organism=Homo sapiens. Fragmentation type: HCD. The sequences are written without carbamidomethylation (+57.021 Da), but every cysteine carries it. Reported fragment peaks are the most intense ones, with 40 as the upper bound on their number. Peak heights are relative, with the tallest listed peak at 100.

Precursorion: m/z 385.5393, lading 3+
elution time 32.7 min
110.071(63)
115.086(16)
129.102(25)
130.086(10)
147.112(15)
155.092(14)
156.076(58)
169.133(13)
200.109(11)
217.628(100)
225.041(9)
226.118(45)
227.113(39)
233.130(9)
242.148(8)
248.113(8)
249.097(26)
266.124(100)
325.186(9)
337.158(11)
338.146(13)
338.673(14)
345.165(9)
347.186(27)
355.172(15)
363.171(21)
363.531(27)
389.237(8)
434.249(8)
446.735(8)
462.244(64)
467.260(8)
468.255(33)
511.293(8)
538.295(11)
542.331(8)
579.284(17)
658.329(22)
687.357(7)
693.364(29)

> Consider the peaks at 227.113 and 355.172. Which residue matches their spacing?
The peaks are 128.059 apart, matching glutamine (Q) with residue mass 128.059.

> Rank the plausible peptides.
HQPVPQLQAH (secure)

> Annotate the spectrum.
H immonium 110.071, y1+ 156.076, y4-NH3++ 226.118, y2+ 227.113, internal-QL 242.148, b2-H2O+ 248.113, b2-NH3+ 249.097, b2+ 266.124, internal-QPV 325.186, y3-H2O+ 337.158, y3-NH3+ 338.146, y6-NH3++ 338.673, b3-H2O+ 345.165, y6++ 347.186, y3+ 355.172, a4+ 434.249, b4+ 462.244, internal-PQLQ 467.260, y4+ 468.255, internal-PQLQA 538.295, y5-NH3+ 579.284, b6+ 687.357, y6+ 693.364

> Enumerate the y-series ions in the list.
y1, y2, y3, y4 and y6.

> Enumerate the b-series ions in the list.
b2, b4 and b6.

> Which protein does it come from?
Cell cycle checkpoint control protein RAD9A (RAD9A, Q99638), residues 281 to 290.

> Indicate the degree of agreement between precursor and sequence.
Error -2.7 ppm vs. calculated m/z 385.5404.